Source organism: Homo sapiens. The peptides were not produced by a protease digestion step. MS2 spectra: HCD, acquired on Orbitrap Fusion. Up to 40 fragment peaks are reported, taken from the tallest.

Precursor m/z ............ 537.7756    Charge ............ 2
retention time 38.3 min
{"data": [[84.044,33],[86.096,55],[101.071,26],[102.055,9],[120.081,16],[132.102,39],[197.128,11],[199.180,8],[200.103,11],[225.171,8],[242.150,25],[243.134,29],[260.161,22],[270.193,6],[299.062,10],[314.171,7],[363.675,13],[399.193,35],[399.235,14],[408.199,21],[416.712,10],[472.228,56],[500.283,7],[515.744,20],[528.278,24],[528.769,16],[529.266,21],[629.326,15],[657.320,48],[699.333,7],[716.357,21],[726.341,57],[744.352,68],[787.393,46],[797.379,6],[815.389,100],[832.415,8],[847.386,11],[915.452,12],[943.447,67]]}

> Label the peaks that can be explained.
132.10: y1 +L, 260.16: y2 +Q, 270.19: b2 +RL, 399.24: b3 +E, 528.28: b4 +E, 657.32: b5 +E, 744.35: b6 +S, 815.39: b7 +A, 408.20: b7++, 943.45: b8 +Q, 472.23: b8++, 242.15: y2-H2O, 243.13: y2-NH3, 314.17: y3-NH3, 726.34: b6-H2O, 363.68: b6-H2O++, 797.38: b7-H2O, 399.19: b7-H2O++, 500.28: a4, 629.33: a5, 716.36: a6, 787.39: a7, 915.45: a8, 528.77: precursor-H2O++, 529.27: precursor-NH3++, 200.10: int AQ, 84.04: imm E-H2O, 86.10: imm L/I, 101.07: imm Q, 102.06: imm E

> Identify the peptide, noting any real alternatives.
RLEEESAQL - 99%

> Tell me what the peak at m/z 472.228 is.
At m/z 472.228 the ion is b8++, which denotes the first 8 residues (RLEEESAQ), charge 2+.